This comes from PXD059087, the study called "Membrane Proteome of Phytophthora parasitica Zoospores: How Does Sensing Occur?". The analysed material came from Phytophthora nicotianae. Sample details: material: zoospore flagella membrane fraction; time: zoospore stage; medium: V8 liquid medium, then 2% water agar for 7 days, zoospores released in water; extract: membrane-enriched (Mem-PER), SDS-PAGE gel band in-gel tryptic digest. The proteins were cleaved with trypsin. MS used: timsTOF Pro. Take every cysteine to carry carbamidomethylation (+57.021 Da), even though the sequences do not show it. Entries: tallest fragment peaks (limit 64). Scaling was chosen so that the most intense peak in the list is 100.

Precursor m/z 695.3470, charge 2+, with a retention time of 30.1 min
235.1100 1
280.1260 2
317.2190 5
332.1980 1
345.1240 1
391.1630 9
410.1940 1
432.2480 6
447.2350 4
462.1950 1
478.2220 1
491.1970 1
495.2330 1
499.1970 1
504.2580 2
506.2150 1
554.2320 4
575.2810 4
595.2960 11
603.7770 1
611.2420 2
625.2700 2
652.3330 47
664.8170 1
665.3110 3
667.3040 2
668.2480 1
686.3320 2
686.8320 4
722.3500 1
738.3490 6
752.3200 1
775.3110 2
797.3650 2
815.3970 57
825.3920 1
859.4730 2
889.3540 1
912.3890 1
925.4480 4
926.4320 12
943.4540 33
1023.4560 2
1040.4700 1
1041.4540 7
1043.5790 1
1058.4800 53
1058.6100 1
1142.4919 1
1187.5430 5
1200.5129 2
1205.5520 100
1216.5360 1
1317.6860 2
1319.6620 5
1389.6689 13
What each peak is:
317.22,y3
432.25,y4
652.33,y6
815.40,y7
943.45,y8
1058.48,y9
1205.55,y10
332.20,b3
575.28,b5
738.35,b6
925.45,y8-H2O
926.43,y8-NH3
1040.47,y9-H2O
1041.45,y9-NH3
1187.54,y10-H2O
686.33,precursor-H2O++
686.83,precursor-NH3++
1389.67,precursor
391.16,internal FDQ
Likeliest peptide: AIFDQYGYDGLK
Confidence: highly likely, 90%
Mods: none
Chemical formula: C65H92N14O20
Calculated monoisotopic mass: 1388.6612 Da
Intensity explained: 83%
Cleavages seen: 7 of 11
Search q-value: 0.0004
Measured neutral mass: 1388.679 Da
Residues whose order the peaks leave open: A1-I2, G7-Y8, G10-K12